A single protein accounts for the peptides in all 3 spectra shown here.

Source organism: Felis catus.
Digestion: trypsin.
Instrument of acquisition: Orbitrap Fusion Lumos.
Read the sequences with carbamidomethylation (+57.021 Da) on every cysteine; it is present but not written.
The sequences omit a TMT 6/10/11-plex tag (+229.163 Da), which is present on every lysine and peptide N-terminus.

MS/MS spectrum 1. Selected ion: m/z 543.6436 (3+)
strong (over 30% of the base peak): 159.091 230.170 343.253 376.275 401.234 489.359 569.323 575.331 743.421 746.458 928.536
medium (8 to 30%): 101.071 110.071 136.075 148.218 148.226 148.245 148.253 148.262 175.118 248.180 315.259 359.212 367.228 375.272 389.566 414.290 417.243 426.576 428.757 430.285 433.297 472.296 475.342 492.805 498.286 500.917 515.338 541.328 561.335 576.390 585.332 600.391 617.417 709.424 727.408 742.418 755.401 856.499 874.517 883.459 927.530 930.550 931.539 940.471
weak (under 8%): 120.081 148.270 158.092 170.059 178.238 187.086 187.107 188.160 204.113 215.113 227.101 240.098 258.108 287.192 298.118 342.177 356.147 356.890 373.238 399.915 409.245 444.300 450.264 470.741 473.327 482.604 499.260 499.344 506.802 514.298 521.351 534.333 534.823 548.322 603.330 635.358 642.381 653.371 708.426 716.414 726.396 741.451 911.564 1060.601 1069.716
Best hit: GNPAWQEQLK
Match probability: 99%
Fragment annotation: y1 at 376.275, y2 at 489.359, y3 at 617.417, y4 at 746.458, y5 at 874.517, y6 at 1060.601, b1 at 287.192, b2 at 401.234, b3 at 498.286, b4 at 569.323, b5 at 755.401, b6 at 883.459, y3-NH3 at 600.391, y5-H2O at 856.499, y5-H2O++ at 428.757, a2 at 373.238, a4 at 541.328, a5 at 727.408, imm. Q at 101.071, imm. W at 159.091, intact tag at 230.170

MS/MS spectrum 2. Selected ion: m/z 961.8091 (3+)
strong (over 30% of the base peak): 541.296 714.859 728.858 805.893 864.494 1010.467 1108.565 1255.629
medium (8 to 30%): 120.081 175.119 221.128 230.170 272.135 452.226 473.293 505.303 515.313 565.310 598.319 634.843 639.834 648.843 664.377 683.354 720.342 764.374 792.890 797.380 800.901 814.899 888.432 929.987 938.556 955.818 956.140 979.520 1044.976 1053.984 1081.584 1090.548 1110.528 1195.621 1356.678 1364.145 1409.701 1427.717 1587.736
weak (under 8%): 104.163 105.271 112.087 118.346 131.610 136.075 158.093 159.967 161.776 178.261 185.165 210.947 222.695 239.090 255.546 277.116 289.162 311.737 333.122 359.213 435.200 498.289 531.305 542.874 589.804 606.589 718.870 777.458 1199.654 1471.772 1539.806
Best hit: ERPGPSLDNTCATFEDSLVLYNR
Match probability: 99%
Fragment annotation: y1 at 175.119, y2 at 289.162, y3 at 452.226, y4 at 565.310, y5 at 664.377, y6 at 777.458, y7 at 864.494, y8 at 979.520, y9 at 1108.565, y10 at 1255.629, y11 at 1356.678, y12 at 1427.717, y13 at 1587.736, b1 at 359.213, b2 at 515.313, b8 at 1081.584, b8++ at 541.296, b9 at 1195.621, b9++ at 598.319, b10++ at 648.843, b11++ at 728.858, b12++ at 764.374, b13++ at 814.899, b14++ at 888.432, b16++ at 1010.467, b17++ at 1053.984, b18++ at 1110.528, y1-NH3 at 158.093, y2-NH3 at 272.135, y3-NH3 at 435.200, y9-H2O at 1090.548, y12-H2O at 1409.701, b2-NH3 at 498.289, b9-NH3++ at 589.804, b10-H2O++ at 639.834, b11-NH3++ at 720.342, b13-H2O++ at 805.893, b17-H2O++ at 1044.976, parent-NH3+++ at 956.140, int FE at 277.116, int TCA at 333.122, imm. R-NH3 at 112.087, imm. F at 120.081, imm. Y at 136.075, intact tag at 230.170

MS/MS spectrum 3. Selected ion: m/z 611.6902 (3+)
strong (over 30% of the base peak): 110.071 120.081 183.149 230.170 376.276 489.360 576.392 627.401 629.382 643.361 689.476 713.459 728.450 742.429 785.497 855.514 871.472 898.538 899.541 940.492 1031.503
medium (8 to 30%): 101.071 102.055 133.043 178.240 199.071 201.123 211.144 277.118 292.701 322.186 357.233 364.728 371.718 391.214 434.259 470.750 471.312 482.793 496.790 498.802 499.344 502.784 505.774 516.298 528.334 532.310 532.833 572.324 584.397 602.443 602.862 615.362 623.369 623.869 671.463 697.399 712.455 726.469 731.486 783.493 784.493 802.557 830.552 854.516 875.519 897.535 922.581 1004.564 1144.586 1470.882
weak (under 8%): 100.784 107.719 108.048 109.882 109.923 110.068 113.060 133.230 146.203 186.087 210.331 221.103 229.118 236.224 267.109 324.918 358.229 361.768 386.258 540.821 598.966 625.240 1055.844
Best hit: VNEAVECLLSLK
Match probability: 99%
Fragment annotation: y1 at 376.276, y2 at 489.360, y3 at 576.392, y4 at 689.476, y5 at 802.557, b3 at 572.324, b4 at 643.361, b5 at 742.429, b6 at 871.472, b7 at 1031.503, b8 at 1144.586, y4-H2O at 671.463, a4 at 615.362, imm. E at 102.055, imm. C(cam) at 133.043, intact tag at 230.170

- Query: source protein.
  Glutamate--tRNA ligase (EPRS1, A0ABI7W2Q3).